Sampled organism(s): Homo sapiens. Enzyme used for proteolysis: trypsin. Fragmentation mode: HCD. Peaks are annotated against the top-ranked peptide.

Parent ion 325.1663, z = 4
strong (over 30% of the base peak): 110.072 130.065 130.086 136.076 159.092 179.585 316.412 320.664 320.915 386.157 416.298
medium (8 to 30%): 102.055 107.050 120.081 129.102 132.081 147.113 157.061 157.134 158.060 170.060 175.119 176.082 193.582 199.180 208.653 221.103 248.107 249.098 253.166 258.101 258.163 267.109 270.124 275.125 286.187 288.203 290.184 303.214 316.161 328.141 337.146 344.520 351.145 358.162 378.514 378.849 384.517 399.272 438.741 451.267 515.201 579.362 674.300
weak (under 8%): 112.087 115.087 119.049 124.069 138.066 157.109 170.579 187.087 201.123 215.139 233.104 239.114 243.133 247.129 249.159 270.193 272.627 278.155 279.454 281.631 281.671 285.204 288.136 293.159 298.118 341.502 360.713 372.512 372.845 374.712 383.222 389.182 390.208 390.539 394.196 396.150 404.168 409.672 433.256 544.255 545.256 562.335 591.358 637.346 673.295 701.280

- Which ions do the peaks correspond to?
  136.076 (imm Y), 110.072 (imm H), 159.092 (imm W), 320.664 (precursor-H2O++++), 386.157 (b3-H2O), 416.298 (y3), 130.086 (y1-NH3), 249.098 (b2-H2O), 102.055 (a1), 147.113 (y1), 290.184 (y4++), 129.102 (y1-H2O), 579.362 (y4), 267.109 (b2), 303.214 (y2), 515.201 (b4-H2O), 193.582 (b3-H2O++), 286.187 (y2-NH3), 208.653 (y3++), 399.272 (y3-NH3), 275.125 (HH internal), 384.517 (b8+++), 438.741 (y6-H2O++), 351.145 (b5-H2O++), 258.101 (b4-H2O++), 344.520 (y7+++), 433.256 (YLR internal), 112.087 (imm R-NH3), 270.193 (LR internal), 562.335 (y4-NH3), 404.168 (b3), 285.204 (y2-H2O), 239.114 (a2), 390.539 (y8+++ M+1), 281.671 (y4-NH3++), 701.280 (b5-H2O), 383.222 (y5++), 390.208 (y8+++), 247.129 (HH-CO internal), 374.712 (y5-NH3++)

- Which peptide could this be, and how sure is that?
  EHHEWYLRK
Reliability: high, 99%

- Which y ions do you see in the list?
  y1, y2, y3, y4, y5, y7 and y8.

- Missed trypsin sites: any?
  The chain stayed uncut after R8, which makes 1.

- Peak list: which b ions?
  b2, b3 and b8.